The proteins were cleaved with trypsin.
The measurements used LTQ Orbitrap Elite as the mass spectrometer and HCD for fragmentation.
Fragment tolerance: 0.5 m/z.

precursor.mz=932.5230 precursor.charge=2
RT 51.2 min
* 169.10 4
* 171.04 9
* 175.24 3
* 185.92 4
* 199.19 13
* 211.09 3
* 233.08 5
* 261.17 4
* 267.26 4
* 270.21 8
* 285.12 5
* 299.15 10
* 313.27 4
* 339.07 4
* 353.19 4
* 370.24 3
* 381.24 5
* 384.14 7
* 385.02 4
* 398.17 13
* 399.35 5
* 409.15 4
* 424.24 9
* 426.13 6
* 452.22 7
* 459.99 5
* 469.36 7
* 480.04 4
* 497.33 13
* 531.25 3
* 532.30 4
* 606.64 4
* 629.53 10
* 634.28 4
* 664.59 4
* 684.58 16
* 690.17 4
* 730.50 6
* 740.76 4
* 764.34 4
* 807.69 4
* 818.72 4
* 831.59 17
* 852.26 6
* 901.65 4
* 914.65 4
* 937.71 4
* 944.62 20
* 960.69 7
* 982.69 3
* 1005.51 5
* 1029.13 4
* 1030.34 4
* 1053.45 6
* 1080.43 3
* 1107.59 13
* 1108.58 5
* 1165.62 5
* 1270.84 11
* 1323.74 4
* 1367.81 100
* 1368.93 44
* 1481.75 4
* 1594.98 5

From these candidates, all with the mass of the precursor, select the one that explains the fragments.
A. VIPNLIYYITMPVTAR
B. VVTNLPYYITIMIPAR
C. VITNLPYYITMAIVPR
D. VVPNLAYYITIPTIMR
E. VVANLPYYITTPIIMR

The answer is E.

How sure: 99%
Annotation: 175.24 [y1], 532.30 [y4], 629.53 [y5], 730.50 [y6], 831.59 [y7], 944.62 [y8], 1107.59 [y9], 1270.84 [y10], 1367.81 [y11], 684.58 [y11++], 1594.98 [y13], 199.19 [b2], 270.21 [b3], 384.14 [b4], 497.33 [b5], 171.04 [a2], 469.36 [a5], 1108.58 [y9 isotope], 1368.93 [y11 isotope]